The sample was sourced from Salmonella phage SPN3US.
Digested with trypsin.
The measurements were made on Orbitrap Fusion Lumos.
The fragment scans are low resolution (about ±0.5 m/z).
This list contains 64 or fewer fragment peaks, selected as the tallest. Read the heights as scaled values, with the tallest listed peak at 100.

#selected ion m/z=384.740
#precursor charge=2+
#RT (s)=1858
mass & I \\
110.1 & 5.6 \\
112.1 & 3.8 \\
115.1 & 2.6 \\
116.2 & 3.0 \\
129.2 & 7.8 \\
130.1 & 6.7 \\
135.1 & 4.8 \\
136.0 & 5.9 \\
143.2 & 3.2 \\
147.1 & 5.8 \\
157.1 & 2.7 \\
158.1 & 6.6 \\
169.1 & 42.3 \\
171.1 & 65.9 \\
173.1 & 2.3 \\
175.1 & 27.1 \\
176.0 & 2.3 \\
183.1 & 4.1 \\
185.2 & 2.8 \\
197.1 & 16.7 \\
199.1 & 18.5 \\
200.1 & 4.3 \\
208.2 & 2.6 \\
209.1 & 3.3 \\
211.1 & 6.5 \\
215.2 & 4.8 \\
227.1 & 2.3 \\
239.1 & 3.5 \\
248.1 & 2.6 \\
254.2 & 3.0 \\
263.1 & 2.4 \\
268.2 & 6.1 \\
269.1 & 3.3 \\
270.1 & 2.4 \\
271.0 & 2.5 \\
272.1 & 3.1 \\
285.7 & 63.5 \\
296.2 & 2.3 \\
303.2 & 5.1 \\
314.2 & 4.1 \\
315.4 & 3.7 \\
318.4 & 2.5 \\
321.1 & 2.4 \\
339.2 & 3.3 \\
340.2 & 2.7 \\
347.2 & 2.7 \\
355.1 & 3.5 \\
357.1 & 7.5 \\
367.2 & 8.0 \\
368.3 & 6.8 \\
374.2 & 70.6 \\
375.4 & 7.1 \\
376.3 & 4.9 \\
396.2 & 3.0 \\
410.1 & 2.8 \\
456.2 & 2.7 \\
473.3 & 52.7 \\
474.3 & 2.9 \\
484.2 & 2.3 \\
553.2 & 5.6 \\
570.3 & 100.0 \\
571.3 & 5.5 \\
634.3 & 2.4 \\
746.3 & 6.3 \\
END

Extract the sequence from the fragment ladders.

The precursor's neutral mass is 767.465 Da, given m/z 384.740 and charge 2+.

y ladder as read from the C-terminus, with water plus a proton (19.018) as the base:
y1 175.1: +156.1 = R
y2 303.2: +128.1 = K/Q
y3 374.2: +71.0 = A
y4 473.3: +99.1 = V
y5 570.3: +97.0 = P
What is left from the last y ion to MH+: 198.2 = possibly P + T, or V + V (order not shown)

b series, N-terminal end first, starting from the mass of a proton (1.007):
b2 199.1: +198.1 = possibly P + T, or V + V (order not shown)
b3 296.2: +97.1 = P

Combined: <gap 198.1>PVA(K/Q)R. These steps give only the mass of each gap.

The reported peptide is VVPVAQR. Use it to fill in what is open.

Gap 198.1 -> VV (198.137)
The whole peptide comes to 767.465 Da, against 767.465 measured.

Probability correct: 99%
Fragment ions:
157.1	y1-H2O
158.1	y1-NH3
171.1	a2
175.1	y1
199.1	b2
268.2	a3
285.7	y5(2+)
296.2	b3
303.2	y2
357.1	y3-NH3
374.2	y3
456.2	y4-NH3
473.3	y4
474.3	y4 M+1
570.3	y5
571.3	y5 M+1